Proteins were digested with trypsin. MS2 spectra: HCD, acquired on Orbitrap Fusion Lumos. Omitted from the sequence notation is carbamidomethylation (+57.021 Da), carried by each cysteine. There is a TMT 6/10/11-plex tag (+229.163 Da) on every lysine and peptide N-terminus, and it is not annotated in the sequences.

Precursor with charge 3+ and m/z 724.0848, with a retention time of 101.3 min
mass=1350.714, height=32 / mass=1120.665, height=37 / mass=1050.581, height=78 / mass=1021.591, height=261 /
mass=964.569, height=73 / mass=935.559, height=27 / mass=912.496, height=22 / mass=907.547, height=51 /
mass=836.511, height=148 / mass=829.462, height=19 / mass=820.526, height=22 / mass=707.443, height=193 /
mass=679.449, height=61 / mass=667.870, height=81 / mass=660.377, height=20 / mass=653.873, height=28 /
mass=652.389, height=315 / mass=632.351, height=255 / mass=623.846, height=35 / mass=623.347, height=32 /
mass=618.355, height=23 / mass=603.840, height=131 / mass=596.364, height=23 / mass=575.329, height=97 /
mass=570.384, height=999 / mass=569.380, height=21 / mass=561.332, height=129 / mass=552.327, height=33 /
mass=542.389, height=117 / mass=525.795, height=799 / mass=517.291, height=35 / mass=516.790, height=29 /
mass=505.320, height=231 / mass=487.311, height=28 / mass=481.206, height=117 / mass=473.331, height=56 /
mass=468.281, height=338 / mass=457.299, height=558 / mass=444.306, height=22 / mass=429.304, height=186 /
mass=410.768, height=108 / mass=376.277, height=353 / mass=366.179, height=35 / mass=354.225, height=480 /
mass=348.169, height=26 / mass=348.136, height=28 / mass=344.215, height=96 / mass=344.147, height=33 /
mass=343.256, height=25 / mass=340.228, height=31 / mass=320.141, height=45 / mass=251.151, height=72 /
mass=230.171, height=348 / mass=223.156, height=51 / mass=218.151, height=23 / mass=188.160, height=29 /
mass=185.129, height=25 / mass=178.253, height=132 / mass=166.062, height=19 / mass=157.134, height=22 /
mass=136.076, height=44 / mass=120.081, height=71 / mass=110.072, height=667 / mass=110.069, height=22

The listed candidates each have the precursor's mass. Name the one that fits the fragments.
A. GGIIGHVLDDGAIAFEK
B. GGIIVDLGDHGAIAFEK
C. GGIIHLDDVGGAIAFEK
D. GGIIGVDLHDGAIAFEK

GGIIHLDDVGGAIAFEK, candidate C. The b and y ion matches total 12 for A, 12 for B, 24 for C and 12 for D.

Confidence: 99%
Peak annotations: 570.384 b4; 525.795 b8 2+; 110.072 Imm-H; 457.299 b3; 354.225 b5 2+; 376.277 y1; 230.171 cleaved tag; 468.281 b7 2+; 652.389 y3; 1021.591 y8; 632.351 b11 2+; 505.320 y2; 707.443 b5; 429.304 a3; 836.511 y5; 603.840 b10 2+; 542.389 a4; 481.206 HLDD internal; 410.768 b6 2+; 575.329 b9 2+; 344.215 b2; 667.870 b12 2+; 1050.581 b8; 964.569 y7; 251.151 IH internal; 120.081 Imm-F; 679.449 a5; 223.156 IH-CO internal; 907.547 y6; 1120.665 y9; 366.179 HLD internal; 517.291 b8-H2O 2+ isotope; 623.846 b11-H2O 2+ isotope; 552.327 y9-NH3 2+; 344.147 LDD internal; 1350.714 y11; 623.347 b11-H2O 2+; 516.790 b8-H2O 2+; 487.311 y2-H2O; 935.559 b7; 185.129 AI internal; 157.134 AI-CO internal; 820.526 b6